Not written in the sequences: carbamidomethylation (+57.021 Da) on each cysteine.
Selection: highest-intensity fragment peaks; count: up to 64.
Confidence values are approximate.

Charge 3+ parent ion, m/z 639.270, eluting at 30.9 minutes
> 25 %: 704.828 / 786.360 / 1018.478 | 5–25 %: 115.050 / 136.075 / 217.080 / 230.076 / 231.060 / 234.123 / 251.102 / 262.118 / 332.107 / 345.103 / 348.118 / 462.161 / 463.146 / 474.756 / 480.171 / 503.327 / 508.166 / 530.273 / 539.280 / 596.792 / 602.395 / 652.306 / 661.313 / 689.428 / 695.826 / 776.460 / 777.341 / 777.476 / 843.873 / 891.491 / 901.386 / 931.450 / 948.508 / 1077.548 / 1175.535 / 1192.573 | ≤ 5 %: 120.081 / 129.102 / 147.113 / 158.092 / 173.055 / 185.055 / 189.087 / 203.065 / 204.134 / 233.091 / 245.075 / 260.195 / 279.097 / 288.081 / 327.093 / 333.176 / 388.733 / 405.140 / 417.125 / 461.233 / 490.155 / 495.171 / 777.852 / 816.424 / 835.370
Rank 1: GGDDYSEDEGDSSVSRAAV
Certainty: about even, 60%
Explained peaks: b2 115.050, immonium Y 136.075, b3 230.076, internal-GDD 288.081, b4-H2O 327.093, internal-SED 332.107, b4 345.103, internal-DEGD 417.125, a5 480.171, b5-H2O 490.155, internal-DYSE 495.171, b5 508.166, y15-H2O^2 777.341, y16^2 843.873, y17^2 901.386, y10-NH3 931.450, y12-NH3 1175.535

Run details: The sample was prepared from Homo sapiens. The spectra were recorded with HCD fragmentation.